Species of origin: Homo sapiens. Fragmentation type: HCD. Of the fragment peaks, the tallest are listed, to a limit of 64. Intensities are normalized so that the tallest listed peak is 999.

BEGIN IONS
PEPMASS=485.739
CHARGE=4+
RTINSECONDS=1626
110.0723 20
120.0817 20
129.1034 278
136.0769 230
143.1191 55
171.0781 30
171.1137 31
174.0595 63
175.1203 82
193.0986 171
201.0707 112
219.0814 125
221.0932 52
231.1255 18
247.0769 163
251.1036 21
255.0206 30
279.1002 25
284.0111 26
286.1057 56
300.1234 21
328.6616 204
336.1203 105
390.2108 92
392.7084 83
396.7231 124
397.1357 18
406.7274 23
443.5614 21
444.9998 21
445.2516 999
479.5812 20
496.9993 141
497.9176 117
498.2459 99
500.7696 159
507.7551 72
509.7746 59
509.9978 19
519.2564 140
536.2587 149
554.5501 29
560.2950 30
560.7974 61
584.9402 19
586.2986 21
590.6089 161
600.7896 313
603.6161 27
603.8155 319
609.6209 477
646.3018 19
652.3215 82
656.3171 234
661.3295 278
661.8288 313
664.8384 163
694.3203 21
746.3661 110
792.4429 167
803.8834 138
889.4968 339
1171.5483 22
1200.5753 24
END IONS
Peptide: LGYDYKGETEKHESQR (firm)
Elemental formula: C83H126N24O30
Theoretical neutral mass: 1938.9072 Da
Explained intensity: 39%
Bond coverage: 12 of 15
Protein's organism: Homo sapiens
Neutral mass: 1938.927 Da
Order taken from the database: G7-E8, T9-E10, S14-Q15
Explained peaks: 110.0723 [imm. H] | 136.0769 [imm. Y] | 143.1191 [a2] | 171.1137 [b2] | 175.1203 [y1] | 328.6616 [y5++] | 336.1203 [int. GYD] | 390.2108 [y3] | 392.7084 [y6++] | 443.5614 [y11+++] | 497.9176 [y12+++] | 507.7551 [y8++] | 519.2564 [y4] | 536.2587 [y13+++] | 590.6089 [y14+++] | 600.7896 [y10++] | 609.6209 [y15+++] | 656.3171 [y5] | 664.8384 [y11++] | 746.3661 [y12++] | 803.8834 [y13++] | 1200.5753 [y10]